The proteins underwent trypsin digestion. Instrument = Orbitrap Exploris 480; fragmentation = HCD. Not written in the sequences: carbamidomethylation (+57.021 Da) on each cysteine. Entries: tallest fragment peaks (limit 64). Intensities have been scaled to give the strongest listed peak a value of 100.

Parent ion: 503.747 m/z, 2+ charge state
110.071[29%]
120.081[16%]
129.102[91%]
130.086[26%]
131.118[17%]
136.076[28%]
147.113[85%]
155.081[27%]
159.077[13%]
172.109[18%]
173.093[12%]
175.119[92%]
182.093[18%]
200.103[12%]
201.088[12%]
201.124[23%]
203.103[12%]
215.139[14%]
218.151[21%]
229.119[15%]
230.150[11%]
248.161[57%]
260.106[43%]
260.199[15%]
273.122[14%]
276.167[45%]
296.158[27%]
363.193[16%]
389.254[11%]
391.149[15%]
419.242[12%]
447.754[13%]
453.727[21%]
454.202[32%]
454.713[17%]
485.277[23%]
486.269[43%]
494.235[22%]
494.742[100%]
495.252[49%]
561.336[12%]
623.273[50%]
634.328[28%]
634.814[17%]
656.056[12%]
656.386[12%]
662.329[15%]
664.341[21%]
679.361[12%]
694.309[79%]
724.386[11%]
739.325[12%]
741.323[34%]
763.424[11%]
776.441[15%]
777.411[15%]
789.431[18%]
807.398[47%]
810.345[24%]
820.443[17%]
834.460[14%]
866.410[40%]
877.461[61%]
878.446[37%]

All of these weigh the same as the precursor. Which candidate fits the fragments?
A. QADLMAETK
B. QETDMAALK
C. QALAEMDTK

Pick C, QALAEMDTK. Matched b and y ions by option: 5 for A, 3 for B and 9 for C.

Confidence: very high
Fragment ions:
m/z 494.742: p-H2O++
m/z 129.102: y1-H2O
m/z 147.113: y1
m/z 694.309: y6
m/z 248.161: y2
m/z 623.273: y5
m/z 495.252: b5-H2O
m/z 807.398: y7
m/z 878.446: y8
m/z 741.323: b7-H2O
m/z 296.158: b3-NH3
m/z 130.086: y1-NH3
m/z 494.235: y4
m/z 172.109: a2
m/z 182.093: b2-H2O
m/z 363.193: y3
m/z 200.103: b2
m/z 230.150: y2-H2O